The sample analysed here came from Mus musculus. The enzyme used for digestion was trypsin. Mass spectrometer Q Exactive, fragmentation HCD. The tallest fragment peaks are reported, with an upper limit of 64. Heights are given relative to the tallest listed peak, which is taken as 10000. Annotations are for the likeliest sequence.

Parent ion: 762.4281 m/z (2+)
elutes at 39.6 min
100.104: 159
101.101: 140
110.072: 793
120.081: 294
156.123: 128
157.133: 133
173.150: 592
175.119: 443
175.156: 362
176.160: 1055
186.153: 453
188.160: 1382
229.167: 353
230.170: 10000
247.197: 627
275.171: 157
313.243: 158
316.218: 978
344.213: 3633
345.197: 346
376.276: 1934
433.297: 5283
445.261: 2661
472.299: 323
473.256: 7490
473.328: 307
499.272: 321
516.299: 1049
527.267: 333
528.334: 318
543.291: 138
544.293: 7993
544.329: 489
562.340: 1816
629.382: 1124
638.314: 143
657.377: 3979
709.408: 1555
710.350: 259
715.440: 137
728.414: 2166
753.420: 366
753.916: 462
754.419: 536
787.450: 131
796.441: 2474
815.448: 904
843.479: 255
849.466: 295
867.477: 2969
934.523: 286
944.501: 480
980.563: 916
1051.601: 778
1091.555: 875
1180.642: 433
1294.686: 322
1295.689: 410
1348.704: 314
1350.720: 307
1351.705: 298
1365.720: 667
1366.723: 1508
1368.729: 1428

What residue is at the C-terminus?
Lysine, i.e. K.

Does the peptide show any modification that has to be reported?
Yes, as follows: a TMT 6/10/11-plex tag on the N-terminus and a TMT 6/10/11-plex tag on K10.

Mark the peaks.
230.170 is intact tag, 544.293 is b3, 473.256 is b2, 433.297 is y2, 657.377 is b4, 344.213 is b1, 867.477 is y6, 445.261 is a2, 796.441 is y5, 728.414 is b5, 376.276 is y1, 562.340 is y3, 709.408 is y4, 629.382 is a4, 516.299 is a3, 316.218 is a1, 980.563 is y7, 815.448 is b6, 1091.555 is b8, 1051.601 is y8, 754.419 is precursor-NH3++ isotope, 544.329 is y3-H2O, 944.501 is b7-H2O, 753.916 is precursor-NH3++, 1180.642 is y9, 753.420 is precursor-H2O++, 527.267 is b3-NH3, 849.466 is y6-H2O, 120.081 is immonium F, 787.450 is a6

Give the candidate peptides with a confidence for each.
[TMT6plex]-NEAIASFEGK[TMT6plex], probability 99%

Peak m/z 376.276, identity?
The peak at m/z 376.276 is the ion y1, which here means the last residue (K), charge 1+.